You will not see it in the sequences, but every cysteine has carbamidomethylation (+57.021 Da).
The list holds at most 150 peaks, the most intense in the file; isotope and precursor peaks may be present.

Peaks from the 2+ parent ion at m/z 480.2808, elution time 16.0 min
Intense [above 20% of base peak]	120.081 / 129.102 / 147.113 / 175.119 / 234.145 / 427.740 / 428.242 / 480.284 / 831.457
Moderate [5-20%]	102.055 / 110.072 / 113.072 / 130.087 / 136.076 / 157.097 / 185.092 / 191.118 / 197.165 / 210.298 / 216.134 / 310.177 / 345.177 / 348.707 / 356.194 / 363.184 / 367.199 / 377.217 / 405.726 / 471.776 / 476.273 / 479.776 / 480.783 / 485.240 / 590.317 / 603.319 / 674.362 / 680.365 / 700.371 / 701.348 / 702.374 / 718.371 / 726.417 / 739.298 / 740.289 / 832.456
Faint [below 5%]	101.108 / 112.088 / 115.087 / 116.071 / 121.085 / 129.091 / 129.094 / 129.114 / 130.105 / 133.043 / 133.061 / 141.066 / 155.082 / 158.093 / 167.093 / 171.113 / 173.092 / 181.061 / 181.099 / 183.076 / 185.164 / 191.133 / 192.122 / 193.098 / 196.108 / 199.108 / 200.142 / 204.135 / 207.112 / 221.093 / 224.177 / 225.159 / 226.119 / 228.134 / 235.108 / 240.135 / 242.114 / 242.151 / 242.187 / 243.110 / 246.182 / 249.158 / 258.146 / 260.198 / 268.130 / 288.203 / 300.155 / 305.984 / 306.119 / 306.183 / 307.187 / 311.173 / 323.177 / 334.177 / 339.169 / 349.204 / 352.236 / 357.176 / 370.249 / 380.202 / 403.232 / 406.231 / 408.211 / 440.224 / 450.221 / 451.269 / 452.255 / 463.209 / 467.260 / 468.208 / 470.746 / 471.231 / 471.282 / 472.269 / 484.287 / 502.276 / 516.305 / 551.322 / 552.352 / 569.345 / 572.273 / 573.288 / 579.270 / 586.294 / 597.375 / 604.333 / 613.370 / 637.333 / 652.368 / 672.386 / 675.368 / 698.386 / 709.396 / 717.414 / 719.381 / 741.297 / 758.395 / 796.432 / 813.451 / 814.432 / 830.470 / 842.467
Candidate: KLQNLESK, probability 0.99
Mods: none
Chemical formula: C41H74N12O14
Mass error: +2.4 ppm
Explained intensity: 47%
Bond coverage: 7 of 7
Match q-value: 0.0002
Precursor neutral mass: 958.547 Da
Peaks accounted for: y1+ (147.113), y2+ (234.145), y3+ (363.184), y4+ (476.273), y5+ (590.317), y6+ (718.371), y7+ (831.457), b2+ (242.187), b3+ (370.249), b4+ (484.287), b5+ (597.375), b6+ (726.417), b7+ (813.451), y1-H2O+ (129.102), y1-NH3+ (130.087), y2-H2O+ (216.134), y3-H2O+ (345.177), y5-NH3+ (573.288), y6-H2O+ (700.371), y6-NH3+ (701.348), y7-NH3+ (814.432), b2-H2O+ (224.177), b2-NH3+ (225.159), b3-H2O+ (352.236), b4-NH3+ (467.260), b6-NH3+ (709.396), b7-NH3+ (796.432), a1+ (101.108), precursor-H2O++ (471.282), precursor++ (480.284), int NLE-H2O (339.169), int LQN (356.194), int NLE (357.176), int QNLE (485.240), imm E (102.055), y1-H2O+ 13C (130.105), precursor++ 13C (480.783), y6+ 13C (719.381), y7+ 13C (832.456)

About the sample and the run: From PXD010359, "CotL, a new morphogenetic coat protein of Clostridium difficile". The material is from Clostridioides difficile 630. Recorded for this sample: strain: 630; material: spores; extract: total spore proteins, urea 8 M. enzyme=trypsin. Run on Q Exactive HF, fragmented with HCD.